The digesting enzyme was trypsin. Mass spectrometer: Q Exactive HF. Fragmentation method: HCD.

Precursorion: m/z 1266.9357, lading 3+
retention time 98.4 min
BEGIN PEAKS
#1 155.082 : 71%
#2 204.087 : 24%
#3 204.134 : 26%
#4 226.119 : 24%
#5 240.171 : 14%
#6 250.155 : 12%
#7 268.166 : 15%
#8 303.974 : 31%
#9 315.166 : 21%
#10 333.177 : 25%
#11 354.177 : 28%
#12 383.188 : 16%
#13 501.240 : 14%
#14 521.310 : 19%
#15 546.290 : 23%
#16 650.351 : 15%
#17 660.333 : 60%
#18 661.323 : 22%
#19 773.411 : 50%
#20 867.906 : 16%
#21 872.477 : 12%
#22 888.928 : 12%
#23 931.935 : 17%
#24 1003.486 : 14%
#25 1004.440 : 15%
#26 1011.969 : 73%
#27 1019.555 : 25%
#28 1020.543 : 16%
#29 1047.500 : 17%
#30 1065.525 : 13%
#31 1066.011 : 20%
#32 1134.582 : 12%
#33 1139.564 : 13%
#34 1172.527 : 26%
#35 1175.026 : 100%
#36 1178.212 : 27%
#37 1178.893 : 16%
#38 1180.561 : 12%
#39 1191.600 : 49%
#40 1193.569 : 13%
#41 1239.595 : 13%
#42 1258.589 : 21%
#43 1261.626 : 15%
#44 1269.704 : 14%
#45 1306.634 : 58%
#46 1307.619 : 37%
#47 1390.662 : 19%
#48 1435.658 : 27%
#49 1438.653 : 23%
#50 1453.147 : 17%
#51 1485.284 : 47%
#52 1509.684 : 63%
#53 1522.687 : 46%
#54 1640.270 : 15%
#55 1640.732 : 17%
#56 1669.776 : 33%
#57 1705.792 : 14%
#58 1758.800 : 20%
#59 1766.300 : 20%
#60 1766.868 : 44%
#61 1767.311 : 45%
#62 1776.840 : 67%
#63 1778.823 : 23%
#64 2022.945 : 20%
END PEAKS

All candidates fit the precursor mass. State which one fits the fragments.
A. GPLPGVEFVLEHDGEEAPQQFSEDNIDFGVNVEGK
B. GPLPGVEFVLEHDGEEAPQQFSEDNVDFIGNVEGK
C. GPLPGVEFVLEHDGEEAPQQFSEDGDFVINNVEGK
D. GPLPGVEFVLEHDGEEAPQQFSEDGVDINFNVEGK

C. For the b and y ions, the match counts are 20 for A, 20 for B, 25 for C and 21 for D.

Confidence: firm
Interpreted peaks:
m/z 155.082: b2
m/z 204.134: y2
m/z 226.119: internal PQ
m/z 240.171: a3
m/z 250.155: b3-H2O
m/z 268.166: b3
m/z 315.166: y3-H2O
m/z 333.177: y3
m/z 354.177: internal PQQ
m/z 521.310: b6
m/z 546.290: y5
m/z 650.351: b7
m/z 660.333: y6
m/z 773.411: y7
m/z 872.477: y8
m/z 888.928: b17++
m/z 1011.969: y18++
m/z 1019.555: y9
m/z 1047.500: y19++
m/z 1065.525: b20++
m/z 1134.582: y10
m/z 1191.600: y11
m/z 1306.634: y12
m/z 1435.658: y13
m/z 1522.687: y14
m/z 1669.776: y15
m/z 1705.792: b16
m/z 1766.300: y32++
m/z 1776.840: b17
m/z 2022.945: y18